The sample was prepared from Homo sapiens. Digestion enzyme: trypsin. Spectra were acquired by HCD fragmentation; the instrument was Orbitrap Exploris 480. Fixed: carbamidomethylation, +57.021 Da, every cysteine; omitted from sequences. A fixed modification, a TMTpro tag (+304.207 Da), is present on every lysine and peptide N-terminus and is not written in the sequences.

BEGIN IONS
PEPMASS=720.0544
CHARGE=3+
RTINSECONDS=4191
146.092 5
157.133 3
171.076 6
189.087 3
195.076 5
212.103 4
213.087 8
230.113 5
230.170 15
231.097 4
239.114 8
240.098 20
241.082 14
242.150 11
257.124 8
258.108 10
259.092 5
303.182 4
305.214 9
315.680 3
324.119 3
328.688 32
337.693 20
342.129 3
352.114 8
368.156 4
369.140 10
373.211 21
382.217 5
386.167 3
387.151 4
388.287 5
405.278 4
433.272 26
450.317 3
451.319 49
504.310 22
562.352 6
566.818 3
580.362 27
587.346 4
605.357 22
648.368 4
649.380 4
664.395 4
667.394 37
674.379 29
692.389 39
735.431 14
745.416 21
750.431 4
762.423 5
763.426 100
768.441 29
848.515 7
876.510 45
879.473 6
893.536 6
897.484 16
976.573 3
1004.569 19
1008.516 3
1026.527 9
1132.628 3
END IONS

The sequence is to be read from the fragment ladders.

Neutral mass 2157.141 Da (precursor m/z 720.0544, 3+).

y series, read from the C-terminus, starting from water plus a proton (19.018):
y1 451.319: +432.301 = K(+304.21)
y2 580.362: +129.043 = E
y3 667.394: +87.032 = S
y4 768.441: +101.047 = T
y5 897.484: +129.043 = E
y6 1026.527: +129.043 = E
From: last y ion; to: whole peptide (MH+); difference: 1131.62 = a gap that this step does not resolve

b ions, from the N-terminus, starting at a proton (1.007):
b1 433.272: +432.265 = Q with the terminal +304.21
b2 504.310: +71.038 = A
b3 605.357: +101.047 = T
b4 692.389: +87.032 = S
b5 763.426: +71.037 = A
b6 876.510: +113.084 = L/I
b7 1004.569: +128.059 = Q
b8 1132.628: +128.059 = Q

Calculated mass 2157.141 Da; matched peptide QATSALQQEETSEK. Telling L from I takes more than these masses.

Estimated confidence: confident, 99%
Explained peaks:
- int. TS-H2O, 171.076
- int. TS, 189.087
- int. ET-H2O, 213.087
- int. QE-CO, 230.113
- int. ET, 231.097
- int. QE-H2O, 240.098
- int. EE-H2O, 241.082
- int. LQ, 242.150
- int. QQ, 257.124
- int. QE, 258.108
- int. EE, 259.092
- whole tag, 305.214
- int. QQE-H2O, 368.156
- int. QEE-H2O, 369.140
- int. QQE, 386.167
- int. QEE, 387.151
- a1, 405.278
- b1, 433.272
- y1, 451.319
- b2, 504.310
- y2-H2O, 562.352
- y2, 580.362
- b3-H2O, 587.346
- b3, 605.357
- y3-H2O, 649.380
- a4, 664.395
- y3, 667.394
- b4-H2O, 674.379
- b4, 692.389
- a5, 735.431
- b5-H2O, 745.416
- y4-H2O, 750.431
- b5, 763.426
- y4, 768.441
- a6, 848.515
- b6, 876.510
- y5-H2O, 879.473
- y5, 897.484
- a7, 976.573
- b7, 1004.569
- y6-H2O, 1008.516
- y6, 1026.527
- b8, 1132.628